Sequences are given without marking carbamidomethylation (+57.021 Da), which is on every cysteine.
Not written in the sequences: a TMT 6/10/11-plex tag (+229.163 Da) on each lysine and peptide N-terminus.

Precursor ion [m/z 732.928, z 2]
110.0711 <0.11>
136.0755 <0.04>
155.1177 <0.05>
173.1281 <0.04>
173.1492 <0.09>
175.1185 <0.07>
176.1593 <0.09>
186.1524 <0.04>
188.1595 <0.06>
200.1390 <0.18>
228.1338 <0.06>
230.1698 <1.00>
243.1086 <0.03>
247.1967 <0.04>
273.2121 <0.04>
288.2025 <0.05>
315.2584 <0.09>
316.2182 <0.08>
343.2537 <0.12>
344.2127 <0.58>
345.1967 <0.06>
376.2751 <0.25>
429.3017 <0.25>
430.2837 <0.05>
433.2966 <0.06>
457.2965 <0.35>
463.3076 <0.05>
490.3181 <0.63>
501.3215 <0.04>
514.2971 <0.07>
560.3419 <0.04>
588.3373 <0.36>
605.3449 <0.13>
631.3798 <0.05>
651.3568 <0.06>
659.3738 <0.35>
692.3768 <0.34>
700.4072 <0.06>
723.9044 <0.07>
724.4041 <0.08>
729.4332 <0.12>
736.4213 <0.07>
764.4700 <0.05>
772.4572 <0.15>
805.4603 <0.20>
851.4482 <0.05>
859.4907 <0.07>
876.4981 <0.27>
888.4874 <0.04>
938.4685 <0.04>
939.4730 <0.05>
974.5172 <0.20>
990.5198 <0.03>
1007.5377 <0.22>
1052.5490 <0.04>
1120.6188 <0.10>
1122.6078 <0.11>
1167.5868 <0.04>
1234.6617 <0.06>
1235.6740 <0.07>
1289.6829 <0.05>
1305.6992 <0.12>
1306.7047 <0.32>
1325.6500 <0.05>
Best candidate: ISALDTCVK
Confidence: high, 90%
PTMs: only the fixed ones
Molecular formula: C58[13C]8H115N13[15N]2O19S
Monoisotopic mass: 1463.8423 Da
From protein: Plasmalemma vesicle-associated protein (Plvap, Q91VC4)
Residues: 380-388
Fragment annotation: 376.28 -> y1; 736.42 -> y4; 851.45 -> y5; 1122.61 -> y8; 343.25 -> b1; 430.28 -> b2; 501.32 -> b3; 729.43 -> b5; 990.52 -> b7; 315.26 -> a1; 230.17 -> tag ion
Probable co-eluting peptide: NIMALSDGGK (2+, m/z 732.42): 433.30 -> y2; 457.30 -> b2; 490.32 -> y3; 588.34 -> b3; 605.34 -> y4; 659.37 -> b4; 692.38 -> y5; 772.46 -> b5; 805.46 -> y6; 859.49 -> b6; 876.50 -> y7; 974.52 -> b7; 1007.54 -> y8; 1120.62 -> y9

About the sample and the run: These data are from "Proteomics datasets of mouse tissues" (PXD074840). The sample was taken from Mus musculus. The sample: strain: C57BL/6N; sex: male and female mixed in TMT set. Peptides were generated by digestion with trypsin. Run on Orbitrap Exploris 240, fragmented with HCD.